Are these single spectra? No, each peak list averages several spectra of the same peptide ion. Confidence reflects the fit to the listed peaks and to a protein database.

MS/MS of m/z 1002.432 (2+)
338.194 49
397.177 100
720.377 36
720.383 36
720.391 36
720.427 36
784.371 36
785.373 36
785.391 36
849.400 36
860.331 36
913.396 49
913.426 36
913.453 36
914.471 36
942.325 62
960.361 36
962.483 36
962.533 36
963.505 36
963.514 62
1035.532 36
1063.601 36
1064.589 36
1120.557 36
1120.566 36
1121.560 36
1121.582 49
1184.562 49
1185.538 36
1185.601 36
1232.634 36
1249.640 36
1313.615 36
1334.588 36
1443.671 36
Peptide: EGIDM(+15.99)EEGTLEIGM(+15.99)EYR (90%)
Mods: oxidation on M5 and oxidation on M14 | Formula: C82H130N20O34S2 | Calculated monoisotopic mass: 2002.8500 Da | Explained intensity: 37% | Cleavages seen: 5 of 16 | Order taken from the database: E1-E6, G8-L10, I12-E15, Y16-R17
Peak assignments: y2 338.194, b4-H2O 397.177, y6-CH4SO 720.377, y6 784.371, y6 M+1 785.373, y7 913.396, b9-H2O 960.361, y10-CH4SO 1120.566, y10-CH4SO M+1 1121.560, y10-CH4SO M+1 1121.582, y10 1184.562, y11 1313.615

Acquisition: Sample species: Zea mays. Fragmentation technique: CID.